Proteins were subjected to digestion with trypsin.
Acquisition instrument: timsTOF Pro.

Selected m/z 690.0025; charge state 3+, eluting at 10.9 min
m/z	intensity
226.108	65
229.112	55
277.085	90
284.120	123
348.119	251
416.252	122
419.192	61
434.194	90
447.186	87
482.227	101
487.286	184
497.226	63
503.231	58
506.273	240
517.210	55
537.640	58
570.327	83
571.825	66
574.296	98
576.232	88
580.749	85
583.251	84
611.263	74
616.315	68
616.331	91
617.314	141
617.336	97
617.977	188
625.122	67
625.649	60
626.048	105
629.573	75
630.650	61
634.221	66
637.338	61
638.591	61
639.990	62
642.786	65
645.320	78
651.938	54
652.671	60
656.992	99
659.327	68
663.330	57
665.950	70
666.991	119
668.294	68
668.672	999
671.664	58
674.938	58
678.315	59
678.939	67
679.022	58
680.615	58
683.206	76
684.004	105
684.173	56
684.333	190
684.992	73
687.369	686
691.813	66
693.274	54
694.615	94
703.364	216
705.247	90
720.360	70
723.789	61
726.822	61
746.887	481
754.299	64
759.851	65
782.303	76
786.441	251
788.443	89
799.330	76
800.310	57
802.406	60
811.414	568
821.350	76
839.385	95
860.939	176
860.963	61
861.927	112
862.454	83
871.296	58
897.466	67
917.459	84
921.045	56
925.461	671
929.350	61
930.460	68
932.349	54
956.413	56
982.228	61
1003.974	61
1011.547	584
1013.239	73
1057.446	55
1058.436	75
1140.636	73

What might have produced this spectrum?
AM(+15.99)EVESHEKPQVAEALQR
P(correct): 99%

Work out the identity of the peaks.
y3 (416.252); y4 (487.286); y5 (616.331); y6 (687.369); y7 (786.441); y9 (1011.547); y9^2 (506.273); y10^2 (570.327); y12^2 (703.364); y13^2 (746.887); y14^2 (811.414); y15^2 (860.963); y15^3 (574.296); y16^2 (925.461); y16^3 (617.314); b3 (348.119); b4 (447.186); b5 (576.232); b7 (800.310); b8 (929.350); b9 (1057.446); b13^2 (726.822); y8-NH3 (897.466); y14-H2O^2 (802.406); b3-CH4SO (284.120); b7-H2O (782.303); a4 (419.192); precursor-CH4SO^3 (668.672); precursor-H2O^3 (684.004); precursor-NH3^3 (684.333); internal-SHEK (482.227)